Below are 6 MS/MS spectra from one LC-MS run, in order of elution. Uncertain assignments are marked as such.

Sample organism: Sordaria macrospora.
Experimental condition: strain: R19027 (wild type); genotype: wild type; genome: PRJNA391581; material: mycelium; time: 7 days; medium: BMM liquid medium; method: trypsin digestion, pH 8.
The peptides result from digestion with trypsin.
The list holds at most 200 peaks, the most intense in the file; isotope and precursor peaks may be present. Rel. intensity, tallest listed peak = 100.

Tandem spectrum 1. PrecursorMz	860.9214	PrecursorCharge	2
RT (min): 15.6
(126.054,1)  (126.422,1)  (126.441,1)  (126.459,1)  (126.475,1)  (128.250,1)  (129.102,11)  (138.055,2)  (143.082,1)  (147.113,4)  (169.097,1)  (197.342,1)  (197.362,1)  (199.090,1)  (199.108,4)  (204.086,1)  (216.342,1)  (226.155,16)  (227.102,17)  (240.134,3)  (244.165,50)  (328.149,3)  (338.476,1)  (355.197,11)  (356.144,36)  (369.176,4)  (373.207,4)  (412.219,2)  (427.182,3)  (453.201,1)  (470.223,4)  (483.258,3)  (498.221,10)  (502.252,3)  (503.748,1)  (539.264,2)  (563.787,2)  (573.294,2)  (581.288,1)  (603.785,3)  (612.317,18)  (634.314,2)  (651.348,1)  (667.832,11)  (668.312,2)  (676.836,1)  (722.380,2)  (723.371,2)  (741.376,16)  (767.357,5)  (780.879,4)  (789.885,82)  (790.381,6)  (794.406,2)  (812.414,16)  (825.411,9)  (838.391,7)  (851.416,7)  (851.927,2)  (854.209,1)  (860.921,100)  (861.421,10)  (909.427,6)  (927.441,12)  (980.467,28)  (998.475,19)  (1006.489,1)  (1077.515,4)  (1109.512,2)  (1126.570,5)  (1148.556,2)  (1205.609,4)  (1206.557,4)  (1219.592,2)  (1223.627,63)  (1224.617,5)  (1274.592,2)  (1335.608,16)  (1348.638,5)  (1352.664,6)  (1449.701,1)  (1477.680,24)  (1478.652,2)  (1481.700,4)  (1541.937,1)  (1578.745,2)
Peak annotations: 147.113 [y1], 244.165 [y2], 373.207 [y3], 502.252 [y4], 573.294 [y5], 741.376 [y7], 812.414 [y8], 927.441 [y9], 998.475 [y10], 1126.570 [y11], 563.787 [y11++], 1223.627 [y12], 612.317 [y12++], 1352.664 [y13], 676.836 [y13++], 1481.700 [y14], 789.885 [y15++], 825.411 [y16++], 143.082 [b2], 240.134 [b3], 369.176 [b4], 498.221 [b5], 723.371 [b7], 794.406 [b8], 909.427 [b9], 980.467 [b10], 1077.515 [b11], 539.264 [b11++], 1148.556 [b12], 1219.592 [b13], 1348.638 [b14], 1477.680 [b15], 129.102 [y1-H2O], 226.155 [y2-H2O], 355.197 [y3-H2O], 1205.609 [y12-H2O], 667.832 [y13-H2O++], 780.879 [y15-H2O++], 470.223 [a5], 860.921 [precursor++], 169.097 [int. AP], 199.108 [int. PE-CO], 227.102 [int. PE], 356.144 [int. PEE], 412.219 [int. PKAD], 427.182 [int. APEE], 453.201 [int. PEEP], 483.258 [int. PKADA], 581.288 [int. PEEPK], 790.381 [y15++ 13C], 861.421 [precursor++ 13C]
Proposed peptide: AAPEEPKADAPAAEEPK
Assignment confidence: confident
Monoisotopic mass: 1719.8315 Da
Error: -1.9 ppm
Backbone bonds with an ion: 16 of 16

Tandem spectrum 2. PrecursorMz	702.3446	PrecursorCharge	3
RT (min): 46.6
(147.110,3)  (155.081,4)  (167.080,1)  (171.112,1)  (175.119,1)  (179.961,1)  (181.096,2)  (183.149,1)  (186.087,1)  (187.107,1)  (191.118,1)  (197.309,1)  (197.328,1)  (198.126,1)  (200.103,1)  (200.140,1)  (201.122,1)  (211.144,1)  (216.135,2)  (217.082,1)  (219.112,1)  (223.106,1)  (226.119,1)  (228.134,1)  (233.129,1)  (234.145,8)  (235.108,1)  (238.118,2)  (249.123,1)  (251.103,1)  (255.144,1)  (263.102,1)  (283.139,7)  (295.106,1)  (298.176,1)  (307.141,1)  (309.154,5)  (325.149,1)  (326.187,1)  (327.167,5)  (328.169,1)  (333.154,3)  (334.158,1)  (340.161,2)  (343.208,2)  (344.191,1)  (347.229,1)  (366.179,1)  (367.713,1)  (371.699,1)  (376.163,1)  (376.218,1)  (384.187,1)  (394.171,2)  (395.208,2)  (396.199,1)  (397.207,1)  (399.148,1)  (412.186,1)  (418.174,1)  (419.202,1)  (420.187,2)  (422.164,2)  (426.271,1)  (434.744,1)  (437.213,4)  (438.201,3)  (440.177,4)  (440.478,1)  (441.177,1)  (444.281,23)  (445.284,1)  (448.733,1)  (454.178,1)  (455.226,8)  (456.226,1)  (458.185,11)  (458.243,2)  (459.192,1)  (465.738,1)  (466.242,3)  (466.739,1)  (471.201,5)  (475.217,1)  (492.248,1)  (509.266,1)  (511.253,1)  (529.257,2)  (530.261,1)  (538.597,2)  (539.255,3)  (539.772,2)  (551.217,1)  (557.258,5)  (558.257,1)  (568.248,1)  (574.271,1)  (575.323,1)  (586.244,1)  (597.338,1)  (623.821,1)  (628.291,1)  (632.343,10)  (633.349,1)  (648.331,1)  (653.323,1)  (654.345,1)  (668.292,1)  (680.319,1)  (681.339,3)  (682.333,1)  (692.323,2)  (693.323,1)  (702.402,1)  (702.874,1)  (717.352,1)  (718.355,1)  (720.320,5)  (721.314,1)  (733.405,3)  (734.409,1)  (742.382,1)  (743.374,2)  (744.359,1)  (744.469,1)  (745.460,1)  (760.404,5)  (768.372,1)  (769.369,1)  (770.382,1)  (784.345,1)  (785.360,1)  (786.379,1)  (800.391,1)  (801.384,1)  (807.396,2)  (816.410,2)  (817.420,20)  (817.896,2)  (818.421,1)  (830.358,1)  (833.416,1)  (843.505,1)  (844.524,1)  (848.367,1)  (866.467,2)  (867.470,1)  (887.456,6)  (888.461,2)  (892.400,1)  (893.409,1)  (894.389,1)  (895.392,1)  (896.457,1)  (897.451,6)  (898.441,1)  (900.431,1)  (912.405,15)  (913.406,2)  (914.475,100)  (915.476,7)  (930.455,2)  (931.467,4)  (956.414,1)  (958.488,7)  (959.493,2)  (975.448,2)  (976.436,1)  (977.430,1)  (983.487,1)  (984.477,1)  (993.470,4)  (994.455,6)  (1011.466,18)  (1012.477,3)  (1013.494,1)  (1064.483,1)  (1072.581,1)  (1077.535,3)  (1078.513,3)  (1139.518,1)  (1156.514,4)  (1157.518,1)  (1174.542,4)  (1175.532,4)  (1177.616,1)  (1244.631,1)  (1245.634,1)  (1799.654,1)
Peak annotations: 147.110 [y1], 234.145 [y2], 347.229 [y3], 444.281 [y4], 575.323 [y5], 632.343 [y6], 760.404 [y7], 817.420 [y8], 914.475 [y9], 1077.535 [y10], 226.119 [b3], 327.167 [b4], 455.226 [b5], 216.135 [y2-H2O], 426.271 [y4-H2O], 742.382 [y7-H2O], 743.374 [y7-NH3], 371.699 [y7-H2O++], 800.391 [y8-NH3], 896.457 [y9-H2O], 897.451 [y9-NH3], 448.733 [y9-H2O++], 309.154 [b4-H2O], 437.213 [b5-H2O], 438.201 [b5-NH3], 198.126 [a3], 155.081 [int. GP], 183.149 [int. PI-CO], 186.087 [int. GQ], 201.122 [int. IS], 211.144 [int. PI], 217.082 [int. TD], 283.139 [int. PGQ], 298.176 [int. PIS], 340.161 [int. PGQG], 384.187 [int. GPTQ], 471.201 [int. PGQGM], 475.217 [int. DVYP], 328.169 [b4 13C], 445.284 [y4 13C], 456.226 [b5 13C], 633.349 [y6 13C], 818.421 [y8 13C], 915.476 [y9 13C]
Proposed peptide: AGPTQP[Oxidation]GSTDVYPGQGMPISK selected as M+1
Assignment confidence: possible
Other contenders: AGPTQPGSTDVYP[Oxidation]GQGMPISK selected as M+1 [unlikely]

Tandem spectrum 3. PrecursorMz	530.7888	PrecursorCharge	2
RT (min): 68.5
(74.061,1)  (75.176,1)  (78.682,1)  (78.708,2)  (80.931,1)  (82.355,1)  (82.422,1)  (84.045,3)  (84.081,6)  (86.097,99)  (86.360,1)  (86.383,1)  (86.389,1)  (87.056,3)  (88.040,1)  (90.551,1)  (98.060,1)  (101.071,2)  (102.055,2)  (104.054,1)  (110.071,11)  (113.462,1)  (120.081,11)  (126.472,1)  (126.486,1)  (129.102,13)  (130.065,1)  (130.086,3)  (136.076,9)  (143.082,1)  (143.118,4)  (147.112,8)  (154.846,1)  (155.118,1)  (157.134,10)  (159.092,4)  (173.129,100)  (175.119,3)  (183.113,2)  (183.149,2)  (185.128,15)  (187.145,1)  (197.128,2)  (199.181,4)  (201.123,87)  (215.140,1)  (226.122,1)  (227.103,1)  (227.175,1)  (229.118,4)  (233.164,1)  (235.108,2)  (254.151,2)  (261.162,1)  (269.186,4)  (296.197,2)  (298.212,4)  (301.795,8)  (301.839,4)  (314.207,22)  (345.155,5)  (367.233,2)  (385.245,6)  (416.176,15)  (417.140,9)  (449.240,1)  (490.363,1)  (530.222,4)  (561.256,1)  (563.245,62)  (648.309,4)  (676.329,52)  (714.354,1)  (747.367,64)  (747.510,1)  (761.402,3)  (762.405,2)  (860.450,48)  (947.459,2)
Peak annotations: 147.112 [y1], 416.176 [y4], 563.245 [y5], 676.329 [y6], 747.367 [y7], 860.450 [y8], 201.123 [b2], 314.207 [b3], 385.245 [b4], 129.102 [y1-H2O], 130.086 [y1-NH3], 227.103 [y2-NH3], 183.113 [b2-H2O], 296.197 [b3-H2O], 367.233 [b4-H2O], 173.129 [a2], 157.134 [int. LA-CO], 185.128 [int. LA], 199.181 [int. LL-CO], 227.175 [int. LL], 233.164 [int. IF-CO], 261.162 [int. IF], 298.212 [int. LLA], 417.140 [int. FDGD[Dehydrated]], 84.081 [imm(K-NH3)], 86.097 [imm(L/I)], 88.040 [imm(D)], 120.081 [imm(F)]
Proposed peptide: SLLAIFDGD[Dehydrated]K
Assignment confidence: possible
Other contenders: SLLAIFD[Dehydrated]GDK [unlikely]

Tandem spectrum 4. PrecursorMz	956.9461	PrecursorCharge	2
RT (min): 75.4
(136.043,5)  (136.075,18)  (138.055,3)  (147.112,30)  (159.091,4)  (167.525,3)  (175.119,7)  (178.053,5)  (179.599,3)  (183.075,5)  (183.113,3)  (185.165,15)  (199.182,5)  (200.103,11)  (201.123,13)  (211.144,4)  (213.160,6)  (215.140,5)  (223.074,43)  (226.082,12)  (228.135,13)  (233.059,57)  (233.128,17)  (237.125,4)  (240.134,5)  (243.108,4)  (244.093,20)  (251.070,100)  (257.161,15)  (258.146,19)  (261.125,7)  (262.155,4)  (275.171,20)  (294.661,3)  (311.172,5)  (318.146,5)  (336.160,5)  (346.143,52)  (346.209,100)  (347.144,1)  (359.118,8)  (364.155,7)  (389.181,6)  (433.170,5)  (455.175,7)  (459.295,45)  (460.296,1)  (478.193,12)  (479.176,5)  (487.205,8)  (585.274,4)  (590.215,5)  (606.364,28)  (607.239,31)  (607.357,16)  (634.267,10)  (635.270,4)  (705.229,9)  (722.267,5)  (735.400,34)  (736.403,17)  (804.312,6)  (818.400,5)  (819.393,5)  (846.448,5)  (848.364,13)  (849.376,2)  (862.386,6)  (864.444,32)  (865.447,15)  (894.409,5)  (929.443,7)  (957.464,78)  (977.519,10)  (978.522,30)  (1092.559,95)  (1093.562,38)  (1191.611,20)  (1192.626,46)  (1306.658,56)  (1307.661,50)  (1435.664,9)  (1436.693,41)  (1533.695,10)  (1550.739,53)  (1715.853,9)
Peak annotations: 147.112 [y1], 275.171 [y2], 346.209 [y3], 459.295 [y4], 606.364 [y5], 735.400 [y6], 864.444 [y7], 977.519 [y8], 1092.559 [y9], 1191.611 [y10], 1306.658 [y11], 251.070 [b2], 364.155 [b3], 478.193 [b4], 607.239 [b5], 722.267 [b6], 257.161 [y2-H2O], 258.146 [y2-NH3], 846.448 [y7-H2O], 233.059 [b2-H2O], 346.143 [b3-H2O], 590.215 [b5-NH3], 705.229 [b6-NH3], 804.312 [b7-NH3], 136.043 [a1], 223.074 [a2], 336.160 [a3], 183.113 [int. SL-H2O], 200.103 [int. AQ], 201.123 [int. SL], 226.082 [int. NE-H2O], 228.135 [int. LN], 244.093 [int. NE], 359.118 [int. NED], 487.205 [int. DLEE], 347.144 [b3-H2O 13C], 460.296 [y4 13C], 736.403 [y6 13C], 865.447 [y7 13C], 1093.562 [y9 13C], 1307.661 [y11 13C]
Proposed peptide: M[Dioxidation]SLNEDVDLEEFIAQK
Assignment confidence: probable
Monoisotopic mass: 1911.8772 Da
Error: +0.2 ppm
Backbone bonds with an ion: 14 of 15

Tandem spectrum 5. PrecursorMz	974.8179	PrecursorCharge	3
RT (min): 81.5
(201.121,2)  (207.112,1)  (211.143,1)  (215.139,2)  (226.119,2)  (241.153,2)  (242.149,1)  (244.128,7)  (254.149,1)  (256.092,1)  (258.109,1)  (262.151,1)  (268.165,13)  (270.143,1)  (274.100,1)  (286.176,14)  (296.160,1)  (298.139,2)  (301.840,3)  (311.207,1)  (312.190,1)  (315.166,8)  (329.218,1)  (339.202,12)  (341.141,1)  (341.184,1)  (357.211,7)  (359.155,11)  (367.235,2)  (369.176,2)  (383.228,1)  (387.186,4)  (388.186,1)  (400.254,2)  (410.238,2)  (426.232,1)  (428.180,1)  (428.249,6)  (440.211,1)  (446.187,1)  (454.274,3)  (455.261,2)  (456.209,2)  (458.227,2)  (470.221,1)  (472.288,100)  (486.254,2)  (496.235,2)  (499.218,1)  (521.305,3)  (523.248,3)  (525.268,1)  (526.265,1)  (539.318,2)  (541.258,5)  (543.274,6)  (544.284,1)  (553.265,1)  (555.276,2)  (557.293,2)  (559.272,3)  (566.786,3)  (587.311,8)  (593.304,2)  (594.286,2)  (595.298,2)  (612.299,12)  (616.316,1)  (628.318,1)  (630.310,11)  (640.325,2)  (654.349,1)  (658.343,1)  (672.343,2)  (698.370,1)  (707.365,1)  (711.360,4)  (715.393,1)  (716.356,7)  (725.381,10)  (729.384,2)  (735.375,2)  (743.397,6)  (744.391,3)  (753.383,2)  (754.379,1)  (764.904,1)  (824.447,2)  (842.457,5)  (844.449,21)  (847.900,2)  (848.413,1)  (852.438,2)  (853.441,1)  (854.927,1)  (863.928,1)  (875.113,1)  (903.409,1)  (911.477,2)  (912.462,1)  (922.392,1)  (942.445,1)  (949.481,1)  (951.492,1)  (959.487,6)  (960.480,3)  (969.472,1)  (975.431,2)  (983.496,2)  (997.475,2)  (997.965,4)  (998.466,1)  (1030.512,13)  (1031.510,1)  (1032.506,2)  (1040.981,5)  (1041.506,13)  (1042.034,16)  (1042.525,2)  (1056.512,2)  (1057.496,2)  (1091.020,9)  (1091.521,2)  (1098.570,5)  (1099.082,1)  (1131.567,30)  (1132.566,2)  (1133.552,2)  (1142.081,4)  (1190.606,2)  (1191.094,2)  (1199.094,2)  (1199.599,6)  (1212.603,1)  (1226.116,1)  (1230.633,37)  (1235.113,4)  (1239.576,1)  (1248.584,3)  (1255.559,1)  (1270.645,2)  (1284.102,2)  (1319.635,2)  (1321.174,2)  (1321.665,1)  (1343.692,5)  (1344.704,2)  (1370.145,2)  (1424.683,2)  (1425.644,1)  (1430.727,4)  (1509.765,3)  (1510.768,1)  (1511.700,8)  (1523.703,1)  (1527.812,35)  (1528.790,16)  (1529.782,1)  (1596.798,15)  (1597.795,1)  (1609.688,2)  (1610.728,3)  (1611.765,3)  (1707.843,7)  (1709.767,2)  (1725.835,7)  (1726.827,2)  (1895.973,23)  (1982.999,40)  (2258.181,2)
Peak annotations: 262.151 [y2], 472.288 [y4], 587.311 [y5], 716.356 [y6], 844.449 [y7], 959.487 [y8], 1030.512 [y9], 1131.567 [y10], 1230.633 [y11], 1343.692 [y12], 1430.727 [y13], 1527.812 [y14], 847.900 [y15++], 997.475 [y18++], 1040.981 [y19++], 1190.606 [y22++], 286.176 [b3], 357.211 [b4], 428.249 [b5], 543.274 [b6], 630.310 [b7], 743.397 [b8], 842.457 [b9], 454.274 [y4-H2O], 455.261 [y4-NH3], 942.445 [y8-NH3], 1212.603 [y11-H2O], 707.365 [y13-NH3++], 1509.765 [y14-H2O], 1596.798 [y15-H3PO4], 1725.835 [y16-H3PO4], 903.409 [y16-H2O++], 1895.973 [y18-H3PO4], 1982.999 [y19-H3PO4], 1199.094 [y23-H3PO4++], 1239.576 [y23-NH3++], 268.165 [b3-H2O], 339.202 [b4-H2O], 410.238 [b5-H2O], 525.268 [b6-H2O], 612.299 [b7-H2O], 725.381 [b8-H2O], 824.447 [b9-H2O], 911.477 [b10-H2O], 329.218 [a4], 400.254 [a5], 715.393 [a8], 201.121 [int. SL], 211.143 [int. PL], 215.139 [int. IT], 244.128 [int. DK], 258.109 [int. AAD], 315.166 [int. ADK], 359.155 [int. TAAD], 387.186 [int. ADSL], 470.221 [int. KEDP], 388.186 [int. ADSL 13C], 1031.510 [y9 13C], 1132.566 [y10 13C], 1344.704 [y12 13C], 1510.768 [y14-H2O 13C], 1597.795 [y15-H3PO4 13C], 1726.827 [y16-H3PO4 13C]
Proposed peptide: AITAADSLVSGLES[Phospho]PSIVTADKEDPLSR
Assignment confidence: probable
Monoisotopic mass: 2921.4271 Da
Error: +1.6 ppm
Backbone bonds with an ion: 21 of 27

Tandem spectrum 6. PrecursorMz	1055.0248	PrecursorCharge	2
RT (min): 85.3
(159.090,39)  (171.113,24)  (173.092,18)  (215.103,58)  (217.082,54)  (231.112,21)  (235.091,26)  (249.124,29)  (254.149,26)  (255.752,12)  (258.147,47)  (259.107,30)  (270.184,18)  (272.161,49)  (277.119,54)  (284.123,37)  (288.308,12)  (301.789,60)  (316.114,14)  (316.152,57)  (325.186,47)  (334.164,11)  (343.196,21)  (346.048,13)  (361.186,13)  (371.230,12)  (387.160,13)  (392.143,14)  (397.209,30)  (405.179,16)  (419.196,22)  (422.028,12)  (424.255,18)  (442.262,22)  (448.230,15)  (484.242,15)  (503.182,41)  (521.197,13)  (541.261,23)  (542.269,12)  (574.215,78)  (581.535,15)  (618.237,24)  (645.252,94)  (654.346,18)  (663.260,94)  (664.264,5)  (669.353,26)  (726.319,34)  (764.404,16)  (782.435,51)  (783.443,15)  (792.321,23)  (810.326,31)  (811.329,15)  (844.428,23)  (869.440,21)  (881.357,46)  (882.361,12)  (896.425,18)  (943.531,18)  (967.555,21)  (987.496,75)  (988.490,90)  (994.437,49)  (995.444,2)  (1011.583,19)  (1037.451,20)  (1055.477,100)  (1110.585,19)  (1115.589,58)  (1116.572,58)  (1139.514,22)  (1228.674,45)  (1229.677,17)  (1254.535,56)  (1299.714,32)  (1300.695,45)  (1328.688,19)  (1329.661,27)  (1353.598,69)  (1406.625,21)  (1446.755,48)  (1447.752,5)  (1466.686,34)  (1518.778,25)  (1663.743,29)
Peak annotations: 235.091 [y2], 334.164 [y3], 987.496 [y10], 1115.589 [y11], 1228.674 [y12], 1299.714 [y13], 1446.755 [y14], 277.119 [b2], 521.197 [b4], 663.260 [b6], 810.326 [b7], 881.357 [b8], 994.437 [b9], 217.082 [y2-H2O], 316.152 [y3-H2O], 259.107 [b2-H2O], 503.182 [b4-H2O], 574.215 [b5-H2O], 645.252 [b6-H2O], 792.321 [b7-H2O], 249.124 [a2], 284.123 [int. PGE], 316.114 [int. EDA], 361.186 [int. AAFA], 371.230 [int. ISGI], 392.143 [int. FED], 397.209 [int. PGEI], 541.261 [int. PGEISG], 542.269 [int. PGEISG 13C], 664.264 [b6 13C], 811.329 [b7 13C], 882.361 [b8 13C], 995.444 [b9 13C], 1229.677 [y12 13C], 1447.752 [y14 13C]
Proposed peptide: EFEDAAFALKPGEISGIVDT
Assignment confidence: confident
Monoisotopic mass: 2108.0314 Da
Error: +1.7 ppm
Backbone bonds with an ion: 9 of 19